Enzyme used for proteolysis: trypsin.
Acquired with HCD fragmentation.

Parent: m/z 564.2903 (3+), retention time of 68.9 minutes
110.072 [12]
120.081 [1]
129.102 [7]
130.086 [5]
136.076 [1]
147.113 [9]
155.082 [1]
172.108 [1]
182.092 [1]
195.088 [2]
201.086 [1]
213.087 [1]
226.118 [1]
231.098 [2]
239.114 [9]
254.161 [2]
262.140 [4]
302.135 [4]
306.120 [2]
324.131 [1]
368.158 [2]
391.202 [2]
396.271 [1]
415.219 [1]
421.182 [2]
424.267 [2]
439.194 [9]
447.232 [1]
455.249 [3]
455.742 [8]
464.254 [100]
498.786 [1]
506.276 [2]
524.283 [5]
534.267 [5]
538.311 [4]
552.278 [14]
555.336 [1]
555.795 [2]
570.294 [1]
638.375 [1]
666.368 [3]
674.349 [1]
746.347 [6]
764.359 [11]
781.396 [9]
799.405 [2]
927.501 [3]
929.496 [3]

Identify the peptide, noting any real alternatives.
HTEAIPDPRAVNQDK [high]

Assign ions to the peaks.
110.072 → H immonium
129.102 → y1-H2O
130.086 → y1-NH3
147.113 → y1
201.086 → int(EA)
213.087 → int(PD)
231.098 → int(TE)
239.114 → b2
254.161 → int(PR)
262.140 → y2
302.135 → int(TEA)
368.158 → b3
415.219 → int(TEAI)
421.182 → b4-H2O
424.267 → int(PRAV)
439.194 → b4
455.249 → y8-H2O²⁺
455.742 → y8-NH3²⁺
464.254 → y8²⁺
524.283 → a5
534.267 → b5-H2O
538.311 → int(PRAVN)
552.278 → b5
570.294 → y10²⁺
666.368 → int(PRAVNQ)
674.349 → y6
746.347 → b7-H2O
764.359 → b7
927.501 → y8

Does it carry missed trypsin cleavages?
1 missed, following R9.

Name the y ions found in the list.
y1, y2, y6, y8 and y10.

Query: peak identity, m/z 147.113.
The peak at m/z 147.113 is y1: the last residue (K), charge 1+.

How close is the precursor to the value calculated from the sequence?
m/z (calc) = 564.2884; error = +3.3 ppm.